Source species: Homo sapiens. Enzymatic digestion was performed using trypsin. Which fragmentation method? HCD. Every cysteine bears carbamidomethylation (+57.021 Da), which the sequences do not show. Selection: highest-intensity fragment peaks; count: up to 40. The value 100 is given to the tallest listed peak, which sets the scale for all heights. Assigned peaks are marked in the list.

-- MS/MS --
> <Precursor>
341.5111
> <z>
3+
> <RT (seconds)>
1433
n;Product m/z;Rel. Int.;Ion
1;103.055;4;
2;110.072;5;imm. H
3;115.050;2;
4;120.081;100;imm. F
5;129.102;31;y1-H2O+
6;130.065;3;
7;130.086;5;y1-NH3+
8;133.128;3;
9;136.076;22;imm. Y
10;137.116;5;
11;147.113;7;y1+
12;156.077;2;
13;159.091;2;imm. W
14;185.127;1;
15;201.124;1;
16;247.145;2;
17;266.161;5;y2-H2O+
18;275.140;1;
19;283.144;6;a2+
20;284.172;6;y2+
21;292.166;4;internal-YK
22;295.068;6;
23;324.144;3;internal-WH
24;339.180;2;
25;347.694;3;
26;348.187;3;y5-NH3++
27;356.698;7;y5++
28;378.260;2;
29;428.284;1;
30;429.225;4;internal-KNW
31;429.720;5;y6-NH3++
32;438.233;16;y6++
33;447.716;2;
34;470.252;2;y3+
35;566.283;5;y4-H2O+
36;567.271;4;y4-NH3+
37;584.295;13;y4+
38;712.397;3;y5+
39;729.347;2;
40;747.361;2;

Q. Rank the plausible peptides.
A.
  FYKNWHK (confidence 99%)